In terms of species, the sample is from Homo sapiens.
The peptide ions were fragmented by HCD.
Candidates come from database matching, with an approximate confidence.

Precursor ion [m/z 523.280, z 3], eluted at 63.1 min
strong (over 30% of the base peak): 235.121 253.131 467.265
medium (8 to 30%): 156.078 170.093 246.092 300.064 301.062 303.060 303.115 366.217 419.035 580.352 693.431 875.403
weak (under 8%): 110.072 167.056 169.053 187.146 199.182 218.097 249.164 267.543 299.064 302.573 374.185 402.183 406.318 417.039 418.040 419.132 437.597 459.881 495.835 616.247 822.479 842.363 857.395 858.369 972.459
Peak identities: 156.078: y1, 253.131: y2, 366.217: y3, 467.265: y4, 580.352: y5, 693.431: y6, 822.479: y7, 246.092: b2, 303.115: b3, 402.183: b4, 875.403: b9, 235.121: y2-H2O, 616.247: b7-NH3, 857.395: b9-H2O, 858.369: b9-NH3, 218.097: a2, 110.072: immonium H
Interpretation: NMGVSSGLELITLPH
Est. probability: 80%
Competing matches: NMGVSSGLELLTLPH - 15%